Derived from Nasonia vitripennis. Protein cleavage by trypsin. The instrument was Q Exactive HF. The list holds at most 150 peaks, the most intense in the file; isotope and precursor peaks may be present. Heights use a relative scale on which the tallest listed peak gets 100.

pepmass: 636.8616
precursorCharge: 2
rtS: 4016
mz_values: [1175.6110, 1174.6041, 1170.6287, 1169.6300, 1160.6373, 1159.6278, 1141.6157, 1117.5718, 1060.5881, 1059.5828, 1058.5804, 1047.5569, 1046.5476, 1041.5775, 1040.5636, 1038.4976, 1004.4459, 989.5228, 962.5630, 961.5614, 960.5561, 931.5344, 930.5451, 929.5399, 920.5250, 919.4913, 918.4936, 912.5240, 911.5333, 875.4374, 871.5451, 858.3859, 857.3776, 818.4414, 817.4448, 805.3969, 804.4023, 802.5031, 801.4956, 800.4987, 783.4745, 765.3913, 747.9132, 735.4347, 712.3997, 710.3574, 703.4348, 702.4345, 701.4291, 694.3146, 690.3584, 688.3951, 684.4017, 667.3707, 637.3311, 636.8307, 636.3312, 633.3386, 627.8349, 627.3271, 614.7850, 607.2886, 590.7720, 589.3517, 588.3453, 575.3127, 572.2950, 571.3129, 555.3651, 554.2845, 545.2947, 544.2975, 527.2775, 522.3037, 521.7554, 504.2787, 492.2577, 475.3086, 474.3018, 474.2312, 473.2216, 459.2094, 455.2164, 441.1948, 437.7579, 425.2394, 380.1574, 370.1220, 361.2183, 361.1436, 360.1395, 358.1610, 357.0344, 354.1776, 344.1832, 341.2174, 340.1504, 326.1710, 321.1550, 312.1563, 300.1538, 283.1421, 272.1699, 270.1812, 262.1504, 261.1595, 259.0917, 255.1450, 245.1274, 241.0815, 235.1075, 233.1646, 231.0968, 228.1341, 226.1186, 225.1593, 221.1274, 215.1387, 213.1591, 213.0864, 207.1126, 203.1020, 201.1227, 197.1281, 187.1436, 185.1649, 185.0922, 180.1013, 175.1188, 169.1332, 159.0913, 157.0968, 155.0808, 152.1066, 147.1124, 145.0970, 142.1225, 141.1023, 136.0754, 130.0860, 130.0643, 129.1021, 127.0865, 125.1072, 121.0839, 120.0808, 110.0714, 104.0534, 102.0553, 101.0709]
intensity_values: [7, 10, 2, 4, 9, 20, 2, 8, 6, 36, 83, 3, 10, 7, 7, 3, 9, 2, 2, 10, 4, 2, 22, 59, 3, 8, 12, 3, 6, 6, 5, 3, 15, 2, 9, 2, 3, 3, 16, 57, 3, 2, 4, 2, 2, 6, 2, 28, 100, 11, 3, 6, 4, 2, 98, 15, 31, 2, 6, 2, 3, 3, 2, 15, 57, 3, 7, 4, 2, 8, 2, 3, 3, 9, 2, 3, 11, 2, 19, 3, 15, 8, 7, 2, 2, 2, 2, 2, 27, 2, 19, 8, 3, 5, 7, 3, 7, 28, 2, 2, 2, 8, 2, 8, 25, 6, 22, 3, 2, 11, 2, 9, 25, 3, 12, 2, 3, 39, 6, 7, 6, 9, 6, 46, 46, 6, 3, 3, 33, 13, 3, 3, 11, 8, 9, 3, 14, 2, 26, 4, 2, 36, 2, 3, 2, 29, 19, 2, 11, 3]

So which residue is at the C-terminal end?
The residue is arginine (R).

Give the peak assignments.
mz,ion
175.1188,y1 +R
262.1504,y2 +S
361.2183,y3 +V
474.3018,y4 +I
588.3453,y5 +N
701.4291,y6 +L
800.4987,y7 +V
929.5399,y8 +E
1058.5804,y9 +E
1159.6278,y10 +T
215.1387,b2 +LT
344.1832,b3 +E
473.2216,b4 +E
572.2950,b5 +V
245.1274,y2-17
571.3129,y5-17
684.4017,y6-17
783.4745,y7-17
911.5333,y8-18
1040.5636,y9-18
1141.6157,y10-18
197.1281,b2-18
326.1710,b3-18
455.2164,b4-18
554.2845,b5-18
667.3707,b6-18
187.1436,a2
544.2975,a5
185.1649,internal-VL-28
203.1020,internal-TE-28
213.0864,internal-TE-18
213.1591,internal-VL
228.1341,internal-LN
231.0968,internal-TE
241.0815,internal-EE-18
259.0917,internal-EE
340.1504,internal-EEV-18
341.2174,internal-LNI
358.1610,internal-EEV
360.1395,internal-TEE
459.2094,internal-TEEV
102.0553,immonium E
361.1436,internal-TEE+i
475.3086,y4+i
589.3517,y5+i
702.4345,y6+i
703.4348,y6+2i
801.4956,y7+i
802.5031,y7+2i
930.5451,y8+i
1059.5828,y9+i
1060.5881,y9+2i
1160.6373,y10+i

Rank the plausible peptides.
LTEEVLNIVSR, 99%

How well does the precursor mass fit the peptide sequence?
Calc. m/z 636.8615, error +0.1 ppm.